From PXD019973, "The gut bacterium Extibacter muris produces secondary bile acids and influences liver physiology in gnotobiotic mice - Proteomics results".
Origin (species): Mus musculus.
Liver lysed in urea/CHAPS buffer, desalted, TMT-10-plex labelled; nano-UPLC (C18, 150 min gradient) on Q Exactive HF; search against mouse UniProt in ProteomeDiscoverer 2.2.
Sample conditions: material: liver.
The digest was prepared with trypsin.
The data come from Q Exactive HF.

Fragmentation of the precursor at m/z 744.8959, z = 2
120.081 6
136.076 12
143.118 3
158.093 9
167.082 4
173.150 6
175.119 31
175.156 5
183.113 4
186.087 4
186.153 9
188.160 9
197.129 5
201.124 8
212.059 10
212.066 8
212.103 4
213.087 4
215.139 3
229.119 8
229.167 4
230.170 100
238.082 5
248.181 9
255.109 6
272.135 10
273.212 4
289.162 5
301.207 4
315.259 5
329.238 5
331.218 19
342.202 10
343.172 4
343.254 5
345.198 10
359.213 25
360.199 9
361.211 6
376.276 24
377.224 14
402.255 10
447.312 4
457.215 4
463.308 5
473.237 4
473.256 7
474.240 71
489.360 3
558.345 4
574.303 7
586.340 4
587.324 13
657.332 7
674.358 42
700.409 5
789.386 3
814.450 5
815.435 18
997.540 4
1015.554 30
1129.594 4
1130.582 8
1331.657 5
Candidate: [+229.1629]-EN[+0.9840]IIDLSNANR - 70%
Measured neutral mass: 1487.777 Da
Ions assigned: y1-17 at 158.09; y1 at 175.12; internal LS-18 at 183.11; internal NA at 186.09; internal LS at 201.12; internal N[+0.9840]I at 229.12; intact tag at 230.17; y2-17 at 272.14; y2 at 289.16; a1 at 331.22; internal N[+0.9840]II at 342.20; y3-17 at 343.17; b1 at 359.21; y3 at 360.20; b2-17 at 457.22; b2 at 474.24; b3 at 587.32; y6-17 at 657.33; y6 at 674.36; b4 at 700.41; y7 at 789.39; b5 at 815.44; b7-18 at 997.54; b7 at 1015.55; b8 at 1129.59; y10 at 1130.58